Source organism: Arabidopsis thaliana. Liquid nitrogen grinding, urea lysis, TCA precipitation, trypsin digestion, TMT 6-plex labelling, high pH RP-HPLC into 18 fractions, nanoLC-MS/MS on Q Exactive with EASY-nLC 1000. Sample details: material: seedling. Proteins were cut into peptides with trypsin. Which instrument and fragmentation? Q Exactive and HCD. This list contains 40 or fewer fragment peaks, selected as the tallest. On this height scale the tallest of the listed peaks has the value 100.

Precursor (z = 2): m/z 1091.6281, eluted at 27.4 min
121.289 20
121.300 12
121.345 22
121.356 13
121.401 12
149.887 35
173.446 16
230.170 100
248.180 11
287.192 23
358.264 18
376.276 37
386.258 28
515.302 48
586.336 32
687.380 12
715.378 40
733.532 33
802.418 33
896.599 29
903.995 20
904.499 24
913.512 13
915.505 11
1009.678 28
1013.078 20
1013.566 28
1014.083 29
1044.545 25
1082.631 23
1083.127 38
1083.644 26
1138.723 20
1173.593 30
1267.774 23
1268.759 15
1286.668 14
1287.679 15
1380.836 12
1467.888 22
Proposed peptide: (tmt)-GVEAESIEELYK(tmt)K(tmt)
Reliability: 99%
Next best: none found
Mods: a TMT 6/10/11-plex tag on the N-terminus, a TMT 6/10/11-plex tag on K12 and a TMT 6/10/11-plex tag on K13 | Molecular formula: C90[13C]12H167N18[15N]3O30 | Calculated mass: 2181.2501 Da | Precursor mass error: -3.9 ppm | Intensity explained: 72% | Backbone bonds with an ion: 12 of 12 | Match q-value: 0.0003 | Observed mass: 2181.242 Da | Order not shown by the fragments: none
Annotation:
230.170	tag ion
287.192	b1
358.264	a2
376.276	y1
386.258	b2
515.302	b3
586.336	b4
715.378	b5
733.532	y2
802.418	b6
896.599	y3
903.995	b12^2
904.499	b12^2 M+1
915.505	b7
1009.678	y4
1044.545	b8
1082.631	precursor-18^2
1083.127	precursor-17^2
1138.723	y5
1173.593	b9
1267.774	y6
1286.668	b10
1287.679	b10 M+1
1380.836	y7
1467.888	y8